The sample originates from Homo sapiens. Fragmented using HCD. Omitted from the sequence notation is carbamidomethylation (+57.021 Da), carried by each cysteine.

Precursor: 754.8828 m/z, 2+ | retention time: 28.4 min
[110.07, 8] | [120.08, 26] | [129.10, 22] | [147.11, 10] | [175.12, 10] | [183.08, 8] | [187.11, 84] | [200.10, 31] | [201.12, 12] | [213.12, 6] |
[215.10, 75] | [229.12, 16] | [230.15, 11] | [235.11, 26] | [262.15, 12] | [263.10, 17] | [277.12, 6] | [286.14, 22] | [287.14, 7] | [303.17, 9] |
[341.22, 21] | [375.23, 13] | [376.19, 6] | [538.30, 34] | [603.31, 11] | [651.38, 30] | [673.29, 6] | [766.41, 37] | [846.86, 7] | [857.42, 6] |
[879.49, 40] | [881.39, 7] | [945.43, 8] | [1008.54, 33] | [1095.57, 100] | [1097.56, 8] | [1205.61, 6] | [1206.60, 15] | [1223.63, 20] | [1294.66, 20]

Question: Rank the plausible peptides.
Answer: DVAQSELDIYLSR - 99%

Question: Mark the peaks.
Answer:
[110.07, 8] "?" | [120.08, 26] "?" | [129.10, 22] "?" | [147.11, 10] "?" | [175.12, 10] "y1" | [183.08, 8] "?" | [187.11, 84] "a2" | [200.10, 31] "internal-AQ" | [201.12, 12] "internal-LS" | [213.12, 6] "?" |
[215.10, 75] "b2" | [229.12, 16] "internal-LD" | [230.15, 11] "?" | [235.11, 26] "?" | [262.15, 12] "y2" | [263.10, 17] "?" | [277.12, 6] "?" | [286.14, 22] "b3" | [287.14, 7] "internal-AQS" | [303.17, 9] "?" |
[341.22, 21] "?" | [375.23, 13] "y3" | [376.19, 6] "?" | [538.30, 34] "y4" | [603.31, 11] "y10-H2O++" | [651.38, 30] "y5" | [673.29, 6] "?" | [766.41, 37] "y6" | [846.86, 7] "?" | [857.42, 6] "?" |
[879.49, 40] "y7" | [881.39, 7] "?" | [945.43, 8] "?" | [1008.54, 33] "y8" | [1095.57, 100] "y9" | [1097.56, 8] "?" | [1205.61, 6] "y10-H2O" | [1206.60, 15] "y10-NH3" | [1223.63, 20] "y10" | [1294.66, 20] "y11"

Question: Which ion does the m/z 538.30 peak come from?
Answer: Identity of m/z 538.30: y4 - the last 4 residues (YLSR), charge 1+.

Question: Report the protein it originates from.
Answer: Structural maintenance of chromosomes protein 4 (SMC4, Q9NTJ3), residues 500 to 512.

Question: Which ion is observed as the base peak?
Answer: Assignment for m/z 1095.57: y9, i.e. the last 9 residues (SELDIYLSR), charge 1+.